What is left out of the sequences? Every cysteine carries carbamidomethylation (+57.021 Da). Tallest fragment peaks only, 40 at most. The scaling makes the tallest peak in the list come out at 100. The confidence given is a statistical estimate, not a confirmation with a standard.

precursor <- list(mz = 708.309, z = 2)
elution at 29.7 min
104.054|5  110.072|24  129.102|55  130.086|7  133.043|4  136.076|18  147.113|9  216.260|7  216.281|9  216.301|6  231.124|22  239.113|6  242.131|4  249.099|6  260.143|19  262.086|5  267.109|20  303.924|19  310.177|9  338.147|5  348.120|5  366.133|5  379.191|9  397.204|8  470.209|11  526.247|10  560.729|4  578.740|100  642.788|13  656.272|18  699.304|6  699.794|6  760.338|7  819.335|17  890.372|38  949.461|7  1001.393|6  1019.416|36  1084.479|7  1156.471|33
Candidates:
1) MKHEAYGECYK [0.99]
Chemical formula: C61H90N16O19S2; Bonds covered: 9 of 10; Protein: Collagen alpha-2(VI) chain (Col6a2, Q02788); Neutral mass: 1414.603 Da; Termini: one end was not made by the enzyme; Residues the ladder does not order: G7-E8
Peak identities:
104.054|5[immonium M]  110.072|24[immonium H]  129.102|55[y1-H2O]  130.086|7[y1-NH3]  133.043|4[immonium C(cam)]  136.076|18[immonium Y]  147.113|9[y1]  216.260|7[?]  216.281|9[?]  216.301|6[?]  231.124|22[?]  239.113|6[internal HE-CO]  242.131|4[b2-H2O]  249.099|6[internal HE-H2O]  260.143|19[b2]  262.086|5[?]  267.109|20[internal HE]  303.924|19[?]  310.177|9[y2]  338.147|5[internal HEA]  348.120|5[?]  366.133|5[?]  379.191|9[b3-H2O]  397.204|8[b3]  470.209|11[y3]  526.247|10[b4]  560.729|4[?]  578.740|100[y9^2+]  642.788|13[y10^2+]  656.272|18[y5]  699.304|6[precursor-H2O^2+]  699.794|6[precursor-NH3^2+]  760.338|7[?]  819.335|17[y6]  890.372|38[y7]  949.461|7[?]  1001.393|6[?]  1019.416|36[y8]  1084.479|7[?]  1156.471|33[y9]

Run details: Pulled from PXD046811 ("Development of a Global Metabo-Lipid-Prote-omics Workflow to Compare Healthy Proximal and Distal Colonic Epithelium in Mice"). Sample origin: Mus musculus. Experimental condition: genotype: wild type; health: healthy. Proteins were subjected to digestion with trypsin. The fragmentation method was HCD, and the measurements were made on Q Exactive HF-X.